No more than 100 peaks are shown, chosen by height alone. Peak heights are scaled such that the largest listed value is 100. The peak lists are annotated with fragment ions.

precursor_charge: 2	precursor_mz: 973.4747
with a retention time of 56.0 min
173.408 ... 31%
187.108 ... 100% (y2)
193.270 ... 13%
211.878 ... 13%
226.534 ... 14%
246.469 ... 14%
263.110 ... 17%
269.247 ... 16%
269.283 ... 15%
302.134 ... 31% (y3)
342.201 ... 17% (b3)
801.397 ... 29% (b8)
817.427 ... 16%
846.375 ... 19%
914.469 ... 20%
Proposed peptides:
- DLISSVDALMLTGGGDVDPA, 0.90
Precursor error: -0.1 ppm | Matched intensity: 49% | Cleavages seen: 4 of 19 | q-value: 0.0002 | Protein: Putative glutamine amidotransferasec (FEAC_25160, A0A0D8FS27) | Residues: 54-73 | Taxon: Ferrimicrobium acidiphilum | Measured neutral mass: 1944.935 Da | Specificity: one end was not made by the enzyme | Order taken from the database: D1-I3, S4-A8, L9-V17, P19-A20

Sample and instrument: The origin of the sample is Ferrimicrobium acidiphilum DSM 19497. Sample details: strain: DSM 19497; material: cells. Cleaved with trypsin. The instrument was Orbitrap Fusion, and the fragmentation method was HCD.